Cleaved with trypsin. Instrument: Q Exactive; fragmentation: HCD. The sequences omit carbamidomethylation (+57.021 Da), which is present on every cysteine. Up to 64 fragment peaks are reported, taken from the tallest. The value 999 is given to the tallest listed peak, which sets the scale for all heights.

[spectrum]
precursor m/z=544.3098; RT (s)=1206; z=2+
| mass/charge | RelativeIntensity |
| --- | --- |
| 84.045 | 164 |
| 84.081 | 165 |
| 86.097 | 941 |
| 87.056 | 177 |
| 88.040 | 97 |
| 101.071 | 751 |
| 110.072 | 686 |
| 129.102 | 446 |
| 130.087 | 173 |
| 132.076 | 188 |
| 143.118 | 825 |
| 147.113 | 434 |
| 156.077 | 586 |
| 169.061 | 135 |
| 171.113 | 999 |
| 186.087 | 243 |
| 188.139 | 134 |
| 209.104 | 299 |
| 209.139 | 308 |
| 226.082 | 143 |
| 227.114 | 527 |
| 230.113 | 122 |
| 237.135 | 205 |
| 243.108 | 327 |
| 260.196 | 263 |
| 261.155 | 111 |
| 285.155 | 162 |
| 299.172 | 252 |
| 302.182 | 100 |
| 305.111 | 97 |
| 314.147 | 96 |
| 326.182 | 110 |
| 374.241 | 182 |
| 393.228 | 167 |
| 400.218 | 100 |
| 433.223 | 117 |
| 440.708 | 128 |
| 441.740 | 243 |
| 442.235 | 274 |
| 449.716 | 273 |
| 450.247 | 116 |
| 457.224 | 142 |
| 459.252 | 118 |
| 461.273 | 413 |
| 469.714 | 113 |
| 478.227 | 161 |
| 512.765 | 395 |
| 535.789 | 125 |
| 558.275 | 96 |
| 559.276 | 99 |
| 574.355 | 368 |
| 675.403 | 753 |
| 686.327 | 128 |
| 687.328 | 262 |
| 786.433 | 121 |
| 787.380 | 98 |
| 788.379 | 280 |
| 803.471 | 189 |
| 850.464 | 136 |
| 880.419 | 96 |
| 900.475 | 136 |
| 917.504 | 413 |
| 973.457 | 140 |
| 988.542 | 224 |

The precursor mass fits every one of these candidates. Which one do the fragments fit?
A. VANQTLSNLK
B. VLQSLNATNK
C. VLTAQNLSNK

(A)

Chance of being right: 0.99
Marked peaks: 171.113 = b2; 86.097 = imm(L/I); 143.118 = a2; 675.403 = y6; 101.071 = imm(Q); 129.102 = y1-18; 147.113 = y1; 917.504 = y8; 461.273 = y4; 574.355 = y5; 243.108 = int NQ; 260.196 = y2; 186.087 = int AN; 988.542 = y9; 374.241 = y3; 87.056 = imm(N); 130.087 = y1-17; 393.228 = y7-18^2; 84.081 = imm(K-17); 84.045 = imm(Q-17); 285.155 = b3; 900.475 = y8-17; 230.113 = int QT; 786.433 = y7-17; 459.252 = y8^2; 450.247 = y8-18^2; 314.147 = int ANQ